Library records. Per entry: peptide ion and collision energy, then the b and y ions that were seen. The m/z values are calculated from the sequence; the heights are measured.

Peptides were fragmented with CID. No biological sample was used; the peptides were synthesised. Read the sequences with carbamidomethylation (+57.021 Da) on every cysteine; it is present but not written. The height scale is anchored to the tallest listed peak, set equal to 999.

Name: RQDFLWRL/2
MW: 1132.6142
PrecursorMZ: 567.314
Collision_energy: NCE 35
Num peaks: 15
285.167 58 b2
288.203 35 y2
400.194 929 b3
423.716 23 b6 2+
474.282 46 y3
489.264 12 y7 2+
501.767 651 b7 2+
547.262 70 b4
587.366 23 y4
660.346 314 b5
734.435 999 y5
846.426 186 b6
849.462 116 y6
977.520 151 y7
1002.527 12 b7

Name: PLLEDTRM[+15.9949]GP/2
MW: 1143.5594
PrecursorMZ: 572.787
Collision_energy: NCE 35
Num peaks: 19
211.144 337 b2
320.127 46 y3
324.228 186 b3
413.227 12 b7 2+
453.271 209 b4
467.719 128 y8 2+
476.229 105 y4
486.745 81 b8 2+
515.255 383 b9 2+
524.261 151 y9 2+
577.276 81 y5
669.345 23 b6
692.303 453 y6
821.346 627 y7
825.446 116 b7
934.430 999 y8
972.482 35 b8
1029.503 35 b9
1047.514 93 y9

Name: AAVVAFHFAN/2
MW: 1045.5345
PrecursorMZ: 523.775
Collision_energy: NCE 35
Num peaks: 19
204.098 20 y2
242.150 240 b3
341.218 270 b4
351.166 70 y3
353.669 30 y6 2+
403.203 30 y7 2+
412.255 340 b5
422.229 60 b8 2+
452.737 380 y8 2+
457.748 330 b9 2+
488.225 210 y4
559.324 140 b6
635.294 430 y5
696.383 130 b7
706.331 500 y6
805.399 400 y7
843.451 70 b8
904.468 110 y8
914.488 999 b9

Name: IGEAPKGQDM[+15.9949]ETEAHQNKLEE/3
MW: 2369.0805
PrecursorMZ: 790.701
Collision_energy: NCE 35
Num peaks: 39
300.155 71 b3
371.193 178 b4
390.187 36 y3
449.225 143 y7 2+
484.743 107 y8 2+
518.282 71 y4
586.766 36 b11 2+
596.340 107 b6
599.789 143 y10 2+
632.325 178 y5
637.290 71 b12 2+
653.362 107 b7
664.310 71 y11 2+
701.811 71 b13 2+
737.330 214 b14 2+
760.384 214 y6
781.420 71 b8
805.859 214 b15 2+
869.889 321 b16 2+
887.881 143 y15 2+
896.447 321 b9
897.442 428 y7
926.910 606 b17 2+
951.929 107 y16 2+
968.480 464 y8
990.958 749 b18 2+
1000.455 999 y17 2+
1035.974 214 y18 2+
1043.483 36 b10
1047.500 500 b19 2+
1097.522 143 y9
1100.495 36 y19 2+
1112.021 143 b20 2+
1129.005 107 y20 2+
1172.525 107 b11
1198.570 36 y10
1402.615 71 b13
1473.653 71 b14
1474.648 36 y12

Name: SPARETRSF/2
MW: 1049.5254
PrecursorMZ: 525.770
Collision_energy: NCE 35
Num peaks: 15
166.086 36 y1
185.092 18 b2
206.619 18 b4 2+
253.118 71 y2
398.209 54 y6 2+
399.714 375 b7 2+
409.219 214 y3
412.230 107 b4
433.728 107 y7 2+
443.230 143 b8 2+
482.254 36 y8 2+
510.267 999 y4
541.273 321 b5
639.310 125 y5
642.321 36 b6

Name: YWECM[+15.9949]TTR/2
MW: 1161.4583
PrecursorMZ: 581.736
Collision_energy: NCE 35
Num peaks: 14
276.167 20 y2
350.150 350 b2
377.214 40 y3
407.165 40 y6 2+
479.193 70 b3
500.205 150 y7 2+
524.250 50 y4
639.223 10 b4
684.280 270 y5
786.259 20 b5
813.323 999 y6
887.306 10 b6
988.354 10 b7
999.402 30 y7

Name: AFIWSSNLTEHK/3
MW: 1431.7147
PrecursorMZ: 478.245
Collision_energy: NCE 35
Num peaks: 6
219.113 110 b2
332.197 40 b3
458.230 60 y8 2+
551.270 410 y9 2+
607.812 999 y10 2+
681.346 30 y11 2+

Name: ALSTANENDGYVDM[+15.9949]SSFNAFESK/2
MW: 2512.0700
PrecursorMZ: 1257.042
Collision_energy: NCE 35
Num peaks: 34
444.245 20 b5
510.256 140 y4
581.293 190 y5
687.331 50 b7
689.303 20 y12 2+
695.336 280 y6
770.835 40 y13 2+
801.374 80 b8
842.404 150 y7
856.859 30 y15 2+
916.401 200 b9
929.436 90 y8
973.422 40 b10
978.402 30 y17 2+
1016.468 160 y9
1035.423 40 y18 2+
1070.942 60 y19 2+
1121.466 70 y20 2+
1136.485 180 b11
1163.504 390 y10
1164.982 460 y21 2+
1235.554 300 b12
1278.531 999 y11
1350.581 200 b13
1377.599 679 y12
1497.616 20 b14
1540.662 190 y13
1597.684 450 y14
1671.680 40 b16
1712.711 450 y15
1818.749 80 b17
1826.754 280 y16
1932.792 50 b18
1955.796 40 y17

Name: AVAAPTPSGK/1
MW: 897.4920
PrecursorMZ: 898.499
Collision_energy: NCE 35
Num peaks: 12
291.166 40 y3
313.187 40 b4
388.219 769 y4
410.240 10 b5
489.267 50 y5
511.287 80 b6
586.320 999 y6
657.357 519 y7
695.372 40 b8
728.394 420 y8
752.394 50 b9
827.462 20 y9

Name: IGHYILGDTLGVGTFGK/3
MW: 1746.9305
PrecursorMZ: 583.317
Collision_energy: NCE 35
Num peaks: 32
204.134 10 y2
304.674 10 y6 2+
333.184 20 y7 2+
349.205 20 b6 2+
351.203 30 y3
389.727 60 y8 2+
435.229 40 b8 2+
440.250 40 y9 2+
452.250 90 y4
471.235 20 b4
485.753 270 b9 2+
497.764 20 y10 2+
509.272 440 y5
526.275 20 y11 2+
542.295 310 b10 2+
570.806 310 b11 2+
608.340 170 y6
620.340 210 b12 2+
648.851 60 b13 2+
665.362 999 y7
697.403 40 b6
699.375 40 b14 2+
754.425 30 b7
772.909 40 b15 2+
778.446 90 y8
801.420 40 b16 2+
817.930 10 y16 2+
869.452 50 b8
879.493 20 y9
970.499 150 b9
1051.542 10 y11
1140.605 20 b11